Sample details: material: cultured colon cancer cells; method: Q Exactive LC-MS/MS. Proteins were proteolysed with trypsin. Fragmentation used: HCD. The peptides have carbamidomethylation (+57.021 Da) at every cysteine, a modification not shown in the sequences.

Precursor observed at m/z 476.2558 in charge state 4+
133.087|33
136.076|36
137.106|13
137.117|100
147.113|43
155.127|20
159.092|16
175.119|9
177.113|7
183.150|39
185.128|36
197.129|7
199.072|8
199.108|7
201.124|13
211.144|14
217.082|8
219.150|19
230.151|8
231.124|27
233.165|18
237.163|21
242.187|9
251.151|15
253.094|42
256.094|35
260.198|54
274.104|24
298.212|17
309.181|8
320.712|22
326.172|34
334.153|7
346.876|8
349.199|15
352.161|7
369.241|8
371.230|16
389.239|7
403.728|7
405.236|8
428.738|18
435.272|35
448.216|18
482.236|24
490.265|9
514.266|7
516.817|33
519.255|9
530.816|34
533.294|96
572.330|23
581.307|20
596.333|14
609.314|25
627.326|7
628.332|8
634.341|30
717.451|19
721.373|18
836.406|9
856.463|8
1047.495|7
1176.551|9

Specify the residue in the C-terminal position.
K, lysine.

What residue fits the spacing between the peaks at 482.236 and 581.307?
The gap comes to 99.071. The residue that fits is valine (V), residue mass 99.068.

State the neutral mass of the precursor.
The value is 1900.994 Da, the product of (m/z − 1.00728) and 4.

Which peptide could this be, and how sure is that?
1. TKHDVKFPLDSTGSELK	99%

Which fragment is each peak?
533.294 y_5+; 260.198 y_2+; 147.113 y_1+; 256.094 internal-GSE-H2O; 326.172 internal-PLD; 634.341 y_6+; 274.104 internal-GSE; 482.236 b_4+; 581.307 b_5+; 721.373 y_7+; 428.738 b_7++; 371.230 y_3-H2O+; 349.199 b_3-H2O+; 242.187 y_2-H2O+; 836.406 y_8+; 490.265 internal-DVKF; 230.151 b_2+; 856.463 b_7+; 389.239 y_3+; 352.161 internal-HDV

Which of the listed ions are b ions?
b2, b4, b5 and b7.

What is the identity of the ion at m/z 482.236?
m/z 482.236: b_4+, the first 4 residues (TKHD), charge 1+.

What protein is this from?
Ubiquitin domain-containing protein UBFD1 (UBFD1, O14562), residues 95 to 111.

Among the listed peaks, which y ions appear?
y1, y2, y3, y5, y6, y7 and y8.